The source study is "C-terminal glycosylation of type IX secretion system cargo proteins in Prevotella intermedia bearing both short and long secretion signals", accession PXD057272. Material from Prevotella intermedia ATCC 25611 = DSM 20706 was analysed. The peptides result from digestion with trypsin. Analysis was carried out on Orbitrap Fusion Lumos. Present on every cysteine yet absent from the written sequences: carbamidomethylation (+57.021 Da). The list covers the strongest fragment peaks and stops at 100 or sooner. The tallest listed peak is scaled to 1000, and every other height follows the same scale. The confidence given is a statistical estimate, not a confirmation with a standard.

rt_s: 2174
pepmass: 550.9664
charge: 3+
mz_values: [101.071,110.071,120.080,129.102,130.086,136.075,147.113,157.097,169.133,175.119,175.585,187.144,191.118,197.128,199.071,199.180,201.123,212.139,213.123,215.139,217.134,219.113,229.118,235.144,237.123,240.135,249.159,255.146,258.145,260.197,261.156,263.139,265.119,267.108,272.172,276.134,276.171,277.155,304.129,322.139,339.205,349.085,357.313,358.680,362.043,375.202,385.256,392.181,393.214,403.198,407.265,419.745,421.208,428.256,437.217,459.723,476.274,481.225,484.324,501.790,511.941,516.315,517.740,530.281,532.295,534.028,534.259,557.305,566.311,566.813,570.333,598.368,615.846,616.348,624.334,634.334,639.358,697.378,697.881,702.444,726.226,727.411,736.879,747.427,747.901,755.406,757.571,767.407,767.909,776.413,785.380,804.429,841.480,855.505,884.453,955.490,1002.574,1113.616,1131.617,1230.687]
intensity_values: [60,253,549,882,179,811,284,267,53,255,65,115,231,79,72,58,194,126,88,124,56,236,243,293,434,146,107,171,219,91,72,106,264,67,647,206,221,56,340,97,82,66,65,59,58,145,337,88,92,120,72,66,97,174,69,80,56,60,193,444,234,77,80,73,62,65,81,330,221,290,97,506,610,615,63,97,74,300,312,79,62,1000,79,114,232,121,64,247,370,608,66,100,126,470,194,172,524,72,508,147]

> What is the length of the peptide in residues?
Residue count: 14.

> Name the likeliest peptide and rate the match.
VGTYVEFKENVLPR (prob. 99%)

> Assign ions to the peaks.
y6 at 727.41, a2 at 129.10, Imm-Y at 136.08, y2 at 272.17, y10 2+ M+1 at 616.35, y10 2+ at 615.85, y13 2+ at 776.41, Imm-F at 120.08, y8 at 1002.57, y9 at 1131.62, y5 at 598.37, y7 at 855.51, y8 2+ at 501.79, int(TY-CO) at 237.12, y13-H2O 2+ M+1 at 767.91, int(GTY-H2O) at 304.13, y3 at 385.26, y9-H2O 2+ at 557.31, y11 2+ M+1 at 697.88, y11 2+ at 697.38, int(YV-CO) at 235.14, y9 2+ M+1 at 566.81, b2 at 157.10, int(TY) at 265.12, y1 at 175.12, y13-H2O 2+ at 767.41, int(VE) at 229.12, y12 2+ at 747.90, y9 2+ at 566.31, int(FK) at 276.17, b3 at 258.15, int(VE-CO) at 201.12, y4 at 484.32, y7 2+ at 428.26, y2-NH3 at 255.15, y10 at 1230.69, b3-H2O at 240.14, b4-H2O at 403.20, int(YV) at 263.14, int(GTY) at 322.14, b4 at 421.21, a4 at 393.21, int(YVE) at 392.18, int(EFKE) at 534.26, y7-NH3 2+ at 419.75
Probably co-isolated: FAENAYFIK (2+), giving y1 at 147.11, b2 at 219.11, y2 at 260.20, y3 at 407.27, y4 at 570.33, y6 at 755.41, y7 at 884.45, y8 at 955.49